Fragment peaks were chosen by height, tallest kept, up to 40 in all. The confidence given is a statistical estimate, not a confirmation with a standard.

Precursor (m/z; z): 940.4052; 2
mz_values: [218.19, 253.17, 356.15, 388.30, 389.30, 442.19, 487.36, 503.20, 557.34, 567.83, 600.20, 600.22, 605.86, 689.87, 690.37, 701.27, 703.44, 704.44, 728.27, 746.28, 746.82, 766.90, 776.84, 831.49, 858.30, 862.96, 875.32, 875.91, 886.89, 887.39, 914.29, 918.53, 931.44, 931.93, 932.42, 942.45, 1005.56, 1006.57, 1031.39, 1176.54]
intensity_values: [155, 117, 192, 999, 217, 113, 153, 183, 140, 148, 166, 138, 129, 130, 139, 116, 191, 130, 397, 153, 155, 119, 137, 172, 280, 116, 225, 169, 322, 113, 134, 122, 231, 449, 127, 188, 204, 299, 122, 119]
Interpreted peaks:
| m/z | ion |
|---|---|
| 218.19 | y2 |
| 388.30 | y4 |
| 487.36 | y5 |
| 703.44 | y7 |
| 831.49 | y8 |
| 918.53 | y9 |
| 1005.56 | y10 |
| 567.83 | y11(2+) |
| 875.91 | y16(2+) |
| 503.20 | b4 |
| 746.28 | b6 |
| 875.32 | b7 |
| 356.15 | b3-H2O |
| 600.20 | b5-NH3 |
| 728.27 | b6-H2O |
| 858.30 | b7-NH3 |
| 1031.39 | b9-H2O |
| 931.44 | p-H2O(2+) |
| 389.30 | y4 M+1 |
Best match: EEDENEESSQTDVGIAK
Estimated probability: 99%
Modifications: none | Calculated monoisotopic mass: 1878.7967 Da | Precursor error: -0.4 ppm | Share of listed intensity explained: 57% | Bonds covered: 10 of 16 | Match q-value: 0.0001 | Protein: Tricalbin-3 (TCB3, Q03640) | Species: Saccharomyces cerevisiae | Observed mass: 1878.796 Da | Residues the ladder does not order: E2-E4, N5-E6, T11-D12, G14-I15, A16-K17

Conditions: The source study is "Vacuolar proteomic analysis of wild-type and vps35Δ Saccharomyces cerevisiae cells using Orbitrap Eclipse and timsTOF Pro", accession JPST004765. The sample was prepared from Saccharomyces cerevisiae. Proteolysis: trypsin. Fragment m/z values are accurate only to about 0.5.